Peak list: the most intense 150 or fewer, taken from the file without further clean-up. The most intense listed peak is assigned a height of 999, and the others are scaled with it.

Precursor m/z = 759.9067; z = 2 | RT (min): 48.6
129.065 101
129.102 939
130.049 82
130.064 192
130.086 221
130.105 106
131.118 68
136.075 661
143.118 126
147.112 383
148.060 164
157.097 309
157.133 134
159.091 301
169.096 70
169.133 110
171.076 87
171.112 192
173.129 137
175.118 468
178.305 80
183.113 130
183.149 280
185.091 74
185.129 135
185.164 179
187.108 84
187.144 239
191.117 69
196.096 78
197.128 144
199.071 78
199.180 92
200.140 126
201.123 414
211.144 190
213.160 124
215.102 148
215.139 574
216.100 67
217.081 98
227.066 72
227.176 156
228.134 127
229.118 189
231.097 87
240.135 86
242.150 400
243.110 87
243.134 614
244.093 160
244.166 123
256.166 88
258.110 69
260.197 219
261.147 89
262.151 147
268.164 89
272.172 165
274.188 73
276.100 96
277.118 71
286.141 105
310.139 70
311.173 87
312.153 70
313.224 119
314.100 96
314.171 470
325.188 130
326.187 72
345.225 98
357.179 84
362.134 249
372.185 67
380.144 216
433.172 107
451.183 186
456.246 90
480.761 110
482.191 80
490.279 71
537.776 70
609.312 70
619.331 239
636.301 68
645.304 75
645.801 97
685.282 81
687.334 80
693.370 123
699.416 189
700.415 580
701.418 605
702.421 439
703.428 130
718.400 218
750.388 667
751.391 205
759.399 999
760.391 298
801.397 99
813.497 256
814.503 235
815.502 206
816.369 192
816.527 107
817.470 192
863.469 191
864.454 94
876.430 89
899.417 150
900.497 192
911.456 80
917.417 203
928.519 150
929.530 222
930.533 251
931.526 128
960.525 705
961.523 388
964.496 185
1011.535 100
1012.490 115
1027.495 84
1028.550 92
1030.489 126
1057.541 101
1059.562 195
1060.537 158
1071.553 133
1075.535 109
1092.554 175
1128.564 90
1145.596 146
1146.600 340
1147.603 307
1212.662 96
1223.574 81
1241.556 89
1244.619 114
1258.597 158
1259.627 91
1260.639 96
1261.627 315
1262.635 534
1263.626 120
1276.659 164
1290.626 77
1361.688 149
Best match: IEALQM[Oxidation]VVTEEIK (0.99)
Modifications: oxidation on M6
Bonds covered: 9 of 12
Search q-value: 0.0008
Order not fixed by the main ion series: I1-E2, T9-E11
Fragment matches: 129.102 (y1-H2O) | 130.086 (y1-NH3) | 147.112 (y1) | 215.139 (a2) | 243.134 (b2) | 260.197 (y2) | 314.171 (b3) | 537.776 (y9-H2O²⁺) | 619.331 (y5) | 718.400 (y6) | 817.470 (y7) | 900.497 (b8) | 964.496 (y8) | 1075.535 (y9-NH3) | 1092.554 (y9) | 1259.627 (b11) | 1260.639 (b11 iso1) | 1276.659 (y11)

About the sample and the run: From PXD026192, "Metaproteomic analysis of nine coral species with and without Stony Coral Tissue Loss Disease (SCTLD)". Sample details: organism: Meandrina meandrites; material: coral nubbin (tissue with skeleton). Digestion: trypsin. The mass spectrometer was Orbitrap Fusion Lumos.